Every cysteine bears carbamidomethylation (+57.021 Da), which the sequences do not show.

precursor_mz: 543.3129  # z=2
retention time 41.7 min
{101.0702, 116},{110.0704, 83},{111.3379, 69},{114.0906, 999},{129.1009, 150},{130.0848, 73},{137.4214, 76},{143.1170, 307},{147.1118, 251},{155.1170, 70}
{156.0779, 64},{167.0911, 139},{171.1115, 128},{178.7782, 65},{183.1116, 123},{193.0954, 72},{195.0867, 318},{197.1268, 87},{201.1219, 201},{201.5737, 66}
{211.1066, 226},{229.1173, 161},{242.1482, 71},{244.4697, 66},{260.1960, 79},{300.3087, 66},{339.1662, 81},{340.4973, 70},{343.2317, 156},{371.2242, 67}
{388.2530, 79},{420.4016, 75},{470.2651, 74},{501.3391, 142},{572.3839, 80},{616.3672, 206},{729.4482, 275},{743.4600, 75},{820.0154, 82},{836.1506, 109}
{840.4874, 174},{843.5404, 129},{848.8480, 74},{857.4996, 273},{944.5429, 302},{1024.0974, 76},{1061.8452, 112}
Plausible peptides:
- [Acetyl]-VSQLDIQIK - 0.99
PTMs: acetylation on the N-terminus
Intensity explained: 59%
Cleavages seen: 8 of 8
From protein: Early endosome antigen 1 (EEA1, Q15075)
Residues: 637-645
Observed mass: 1084.611 Da
Stretches of unproven order: none
Marked peaks:
101.0702 → immonium Q
114.0906 → a1
129.1009 → y1-H2O
130.0848 → y1-NH3
147.1118 → y1
201.1219 → a2
211.1066 → b2-H2O
229.1173 → b2
242.1482 → int(QL)
260.1960 → y2
339.1662 → b3-H2O
371.2242 → y3-NH3
388.2530 → y3
470.2651 → b4
501.3391 → y4
616.3672 → y5
729.4482 → y6
840.4874 → y7-NH3
857.4996 → y7
944.5429 → y8

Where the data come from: The material is from Homo sapiens. Proteolysis was carried out with trypsin. The technique used to fragment the peptides was HCD.